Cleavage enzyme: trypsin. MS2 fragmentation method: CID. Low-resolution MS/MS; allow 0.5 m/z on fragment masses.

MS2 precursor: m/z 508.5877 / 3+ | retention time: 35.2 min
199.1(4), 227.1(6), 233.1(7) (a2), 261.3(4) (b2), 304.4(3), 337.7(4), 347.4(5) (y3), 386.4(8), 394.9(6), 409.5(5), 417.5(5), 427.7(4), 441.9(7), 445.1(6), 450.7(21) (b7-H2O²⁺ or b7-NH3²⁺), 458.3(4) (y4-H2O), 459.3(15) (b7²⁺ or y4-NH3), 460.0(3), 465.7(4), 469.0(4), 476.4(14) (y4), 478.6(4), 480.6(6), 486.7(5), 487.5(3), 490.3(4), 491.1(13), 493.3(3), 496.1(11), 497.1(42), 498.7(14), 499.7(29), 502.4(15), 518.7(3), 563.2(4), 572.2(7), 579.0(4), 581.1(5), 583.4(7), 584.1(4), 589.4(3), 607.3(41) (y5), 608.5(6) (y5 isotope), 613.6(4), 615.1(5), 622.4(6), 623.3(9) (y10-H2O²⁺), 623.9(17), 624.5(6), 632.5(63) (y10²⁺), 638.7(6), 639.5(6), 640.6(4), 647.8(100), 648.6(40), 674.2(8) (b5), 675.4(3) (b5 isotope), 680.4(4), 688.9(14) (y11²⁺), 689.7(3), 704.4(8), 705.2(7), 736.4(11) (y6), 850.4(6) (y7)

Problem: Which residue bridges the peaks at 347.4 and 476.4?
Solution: With a residue mass of 129.0, glutamate (E) matches the gap of 129.0.

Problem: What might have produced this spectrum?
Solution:
- FLREQNEMELSK | 99%

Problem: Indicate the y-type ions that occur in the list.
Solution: y3, y4, y5, y6, y7, y10 and y11.

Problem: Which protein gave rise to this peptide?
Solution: Major vault protein (CGI_10024475, K1QQR1), residues 760 to 771 (not unique: other genes encoding it, 1).

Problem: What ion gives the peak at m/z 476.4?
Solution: The peak at m/z 476.4 is y4: the last 4 residues (ELSK), charge 1+.